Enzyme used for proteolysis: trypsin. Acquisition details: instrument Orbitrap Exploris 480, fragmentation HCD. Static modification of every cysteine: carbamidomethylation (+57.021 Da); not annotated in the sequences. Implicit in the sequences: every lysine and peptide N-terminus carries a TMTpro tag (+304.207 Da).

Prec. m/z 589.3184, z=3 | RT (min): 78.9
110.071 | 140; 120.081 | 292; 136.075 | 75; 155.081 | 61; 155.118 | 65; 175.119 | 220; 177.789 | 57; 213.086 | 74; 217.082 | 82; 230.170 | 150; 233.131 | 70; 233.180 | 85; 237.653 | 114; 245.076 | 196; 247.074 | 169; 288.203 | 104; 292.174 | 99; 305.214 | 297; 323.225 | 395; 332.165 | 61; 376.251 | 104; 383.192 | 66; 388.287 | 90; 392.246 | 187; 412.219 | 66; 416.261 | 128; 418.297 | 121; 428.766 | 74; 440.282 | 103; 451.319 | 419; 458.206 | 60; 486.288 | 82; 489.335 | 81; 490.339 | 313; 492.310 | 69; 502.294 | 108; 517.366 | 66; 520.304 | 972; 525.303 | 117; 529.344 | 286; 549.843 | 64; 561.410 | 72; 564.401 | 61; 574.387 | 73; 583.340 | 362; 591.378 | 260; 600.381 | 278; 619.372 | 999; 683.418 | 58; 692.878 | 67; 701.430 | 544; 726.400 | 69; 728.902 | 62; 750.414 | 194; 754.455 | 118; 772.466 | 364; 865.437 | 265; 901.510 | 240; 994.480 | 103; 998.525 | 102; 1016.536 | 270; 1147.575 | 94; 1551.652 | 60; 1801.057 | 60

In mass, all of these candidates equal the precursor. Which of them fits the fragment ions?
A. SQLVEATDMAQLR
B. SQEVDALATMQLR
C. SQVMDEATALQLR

C
How many b and y ions match? 5 for A, 5 for B and 16 for C.

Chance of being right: 99%
Labelled peaks: 175.119 [y1]; 217.082 [internal-DE-CO]; 245.076 [internal-DE]; 247.074 [internal-MD]; 288.203 [y2]; 305.214 [whole tag]; 392.246 [b1]; 416.261 [y3]; 492.310 [a2]; 502.294 [b2-H2O]; 520.304 [b2]; 529.344 [y4]; 591.378 [a3]; 600.381 [y5]; 619.372 [b3]; 683.418 [y6-H2O]; 701.430 [y6]; 750.414 [b4]; 754.455 [y7-H2O]; 772.466 [y7]; 865.437 [b5]; 901.510 [y8]; 994.480 [b6]; 998.525 [y9-H2O]; 1016.536 [y9]; 1147.575 [y10]